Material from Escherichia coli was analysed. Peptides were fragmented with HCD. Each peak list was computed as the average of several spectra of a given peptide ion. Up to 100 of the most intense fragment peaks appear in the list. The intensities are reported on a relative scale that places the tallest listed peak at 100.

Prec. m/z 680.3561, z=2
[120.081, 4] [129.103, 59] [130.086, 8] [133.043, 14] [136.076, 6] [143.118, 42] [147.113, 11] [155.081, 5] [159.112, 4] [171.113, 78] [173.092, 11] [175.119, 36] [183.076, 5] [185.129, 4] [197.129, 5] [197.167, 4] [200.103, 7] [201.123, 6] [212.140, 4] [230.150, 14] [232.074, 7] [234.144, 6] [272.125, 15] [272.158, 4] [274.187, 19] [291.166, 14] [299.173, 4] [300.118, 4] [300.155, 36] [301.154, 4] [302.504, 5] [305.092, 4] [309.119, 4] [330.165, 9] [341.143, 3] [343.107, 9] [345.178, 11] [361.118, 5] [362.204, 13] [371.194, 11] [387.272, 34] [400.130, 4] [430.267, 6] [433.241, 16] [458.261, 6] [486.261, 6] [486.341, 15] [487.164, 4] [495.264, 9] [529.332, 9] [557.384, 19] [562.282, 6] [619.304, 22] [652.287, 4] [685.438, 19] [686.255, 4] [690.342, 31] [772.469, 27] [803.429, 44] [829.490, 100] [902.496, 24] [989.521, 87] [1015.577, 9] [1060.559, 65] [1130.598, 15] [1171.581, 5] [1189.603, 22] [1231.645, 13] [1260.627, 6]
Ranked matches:
#1 VAEAC(cam)GSQAVIVR, probability 99%
Monoisotopic mass: 1358.6976 Da; From protein: Phosphoenolpyruvate-protein phosphotransferase (ptsI, P08839); Stretches of unproven order: Q8-A9
Fragment annotation: y8 829.490, y9 989.521, b2 171.113, y10 1060.559, a2 143.118, b3 300.155, y1 175.119, y3 387.272, y7 772.469, y11 1189.603, y2 274.187, y6 685.438, y4 486.341, internal AEA 272.125, C(cam) immonium 133.043, b4 371.194, internal EAC(cam)-H2O 343.107, y9^2+ 495.264, internal AC(cam) 232.074, internal QA 200.103, y12 1260.627, y9-H2O^2+ 486.261, y11-H2O 1171.581, internal EAC(cam) 361.118, a3 272.158, b3 isotope 301.154, internal QAV 299.173, internal C(cam)GS 305.092